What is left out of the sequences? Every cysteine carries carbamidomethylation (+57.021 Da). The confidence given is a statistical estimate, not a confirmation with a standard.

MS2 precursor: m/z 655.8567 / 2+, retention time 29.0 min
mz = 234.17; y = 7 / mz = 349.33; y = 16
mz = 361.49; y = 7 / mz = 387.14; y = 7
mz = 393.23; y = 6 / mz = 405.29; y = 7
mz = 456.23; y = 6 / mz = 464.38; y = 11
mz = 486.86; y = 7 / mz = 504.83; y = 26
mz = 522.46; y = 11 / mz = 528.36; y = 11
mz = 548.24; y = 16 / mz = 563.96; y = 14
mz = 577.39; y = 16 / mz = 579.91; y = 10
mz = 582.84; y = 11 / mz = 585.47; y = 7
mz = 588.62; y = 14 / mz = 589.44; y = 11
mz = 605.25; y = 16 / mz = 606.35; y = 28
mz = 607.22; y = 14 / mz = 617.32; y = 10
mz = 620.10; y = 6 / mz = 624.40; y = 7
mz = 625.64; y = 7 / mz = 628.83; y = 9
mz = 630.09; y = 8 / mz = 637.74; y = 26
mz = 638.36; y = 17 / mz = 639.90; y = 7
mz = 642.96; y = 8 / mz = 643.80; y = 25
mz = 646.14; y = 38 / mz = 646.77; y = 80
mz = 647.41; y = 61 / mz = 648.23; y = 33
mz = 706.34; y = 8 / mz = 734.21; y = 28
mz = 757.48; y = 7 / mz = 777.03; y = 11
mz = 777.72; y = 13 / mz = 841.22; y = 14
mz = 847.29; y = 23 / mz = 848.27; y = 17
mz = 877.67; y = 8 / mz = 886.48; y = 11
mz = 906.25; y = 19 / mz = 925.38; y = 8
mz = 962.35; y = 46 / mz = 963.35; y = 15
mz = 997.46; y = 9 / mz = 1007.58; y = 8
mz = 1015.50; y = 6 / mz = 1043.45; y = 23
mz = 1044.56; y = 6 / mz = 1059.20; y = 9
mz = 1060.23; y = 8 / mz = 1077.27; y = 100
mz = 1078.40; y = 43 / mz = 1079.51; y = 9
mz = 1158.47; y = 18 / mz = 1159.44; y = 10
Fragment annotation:
- y9, 1077.27
- parent-18^2, 646.77
- y8, 962.35
- y9 M+1, 1078.40
- y10^2, 606.35
- y6, 734.21
- b9, 1043.45
- y7, 847.29
- b8, 906.25
- b10, 1158.47
- b5, 577.39
- y5, 605.25
- b3, 349.33
- y8 M+1, 963.35
- b4, 464.38
- b10 M+1, 1159.44
- b10^2, 579.91
- b6, 706.34
- y3-18, 387.14
- b2, 234.17
- y3, 405.29
- b9 M+1, 1044.56
- a9, 1015.50
Top hit: VK(+6)DDIESLHDK(+6) 0.99
PTMs: a heavy SILAC label on K2 and a heavy SILAC label on K11
Formula: C43[13C]12H91N15O21
Share of listed intensity explained: 50%
Backbone bonds with an ion: 9 of 10
Source protein: Cytoplasmic dynein 1 heavy chain 1 (Dync1h1, Q9JHU4)
Order not fixed by the main ion series: S7-L8

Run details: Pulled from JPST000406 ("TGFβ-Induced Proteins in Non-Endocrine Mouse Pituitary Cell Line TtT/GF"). In terms of species, the sample is from Mus musculus. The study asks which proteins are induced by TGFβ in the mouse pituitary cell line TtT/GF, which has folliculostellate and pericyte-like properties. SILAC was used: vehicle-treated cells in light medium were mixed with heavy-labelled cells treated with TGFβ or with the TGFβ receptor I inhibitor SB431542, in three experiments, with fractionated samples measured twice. Cleavage enzyme: trypsin. Which instrument? LTQ Orbitrap. Low-resolution MS/MS; allow 0.5 m/z on fragment masses.